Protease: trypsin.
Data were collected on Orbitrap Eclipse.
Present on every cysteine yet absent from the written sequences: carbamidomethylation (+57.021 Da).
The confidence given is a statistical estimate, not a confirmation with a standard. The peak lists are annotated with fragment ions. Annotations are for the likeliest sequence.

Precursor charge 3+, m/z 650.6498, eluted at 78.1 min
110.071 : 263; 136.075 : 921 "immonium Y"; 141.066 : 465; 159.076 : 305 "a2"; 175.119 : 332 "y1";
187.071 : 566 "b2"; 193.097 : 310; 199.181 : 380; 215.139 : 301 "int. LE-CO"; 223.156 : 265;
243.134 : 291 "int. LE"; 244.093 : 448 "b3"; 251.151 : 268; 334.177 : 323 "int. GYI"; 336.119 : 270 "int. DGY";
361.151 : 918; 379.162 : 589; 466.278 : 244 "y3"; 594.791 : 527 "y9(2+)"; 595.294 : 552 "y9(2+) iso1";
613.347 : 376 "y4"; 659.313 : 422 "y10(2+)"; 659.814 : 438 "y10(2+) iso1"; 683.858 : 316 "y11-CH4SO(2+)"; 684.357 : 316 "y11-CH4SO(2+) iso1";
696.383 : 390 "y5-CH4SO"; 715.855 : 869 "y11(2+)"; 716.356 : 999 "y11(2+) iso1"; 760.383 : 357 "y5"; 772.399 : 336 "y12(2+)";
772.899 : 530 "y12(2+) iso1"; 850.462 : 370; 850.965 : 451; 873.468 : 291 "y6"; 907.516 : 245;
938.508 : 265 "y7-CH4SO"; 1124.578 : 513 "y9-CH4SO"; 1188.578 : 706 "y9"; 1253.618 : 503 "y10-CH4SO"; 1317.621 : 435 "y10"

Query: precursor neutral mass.
1948.928 Da, which is the difference m/z − 1.00728 multiplied by 3.

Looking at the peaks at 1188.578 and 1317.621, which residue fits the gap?
Peak-to-peak difference 129.043; matches glutamate (E), residue mass 129.043.

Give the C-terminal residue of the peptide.
The residue is arginine (R).

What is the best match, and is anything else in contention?
ADGYILEGEELM(ox)FYKR
Estimated confidence: 99%

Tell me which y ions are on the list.
y1, y3, y4, y5, y6, y9, y10, y11 and y12.

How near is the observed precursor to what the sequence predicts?
Calculated m/z 650.6486 implies an error of +1.8 ppm.